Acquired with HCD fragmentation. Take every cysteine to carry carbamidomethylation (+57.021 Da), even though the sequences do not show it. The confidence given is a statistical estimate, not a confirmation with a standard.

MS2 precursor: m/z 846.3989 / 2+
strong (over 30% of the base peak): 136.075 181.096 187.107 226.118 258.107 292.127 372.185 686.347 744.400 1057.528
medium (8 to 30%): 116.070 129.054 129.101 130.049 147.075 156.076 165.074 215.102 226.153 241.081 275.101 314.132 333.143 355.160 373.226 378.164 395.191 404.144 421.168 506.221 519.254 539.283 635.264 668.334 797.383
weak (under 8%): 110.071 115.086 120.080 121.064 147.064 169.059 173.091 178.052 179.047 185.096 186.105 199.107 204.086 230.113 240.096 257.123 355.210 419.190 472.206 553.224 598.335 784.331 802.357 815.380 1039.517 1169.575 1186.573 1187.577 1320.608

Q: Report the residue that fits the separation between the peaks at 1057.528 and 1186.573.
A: That is a gap of 129.045, so it matches glutamate (E) (residue mass 129.043).

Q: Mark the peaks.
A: {"y1+": 147.075, "y3+": 372.185, "y4+": 519.254, "y6+": 744.400, "y9+": 1057.528, "y10+": 1186.573, "b2+": 215.102, "b3+": 378.164, "b4+": 506.221, "b5+": 635.264, "b11+": 1320.608, "y1-NH3+": 130.049, "y2-H2O+": 257.123, "y2-NH3+": 258.107, "y3-NH3+": 355.160, "y9-H2O+": 1039.517, "a2+": 187.107, "PT-H2O internal": 181.096, "PT internal": 199.107, "PQ internal": 226.118, "PK internal": 226.153, "YQ internal": 292.127, "PTD internal": 314.132, "YQE internal": 421.168, "PTDPK internal": 539.283, "PKFPQ internal": 598.335, "PTDPKF internal": 686.347, "imm(F)": 120.080, "imm(Y)": 136.075, "y10+ isotope": 1187.577}

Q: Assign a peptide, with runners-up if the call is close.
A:
1) DVYQEPTDPKFPQQ [0.99]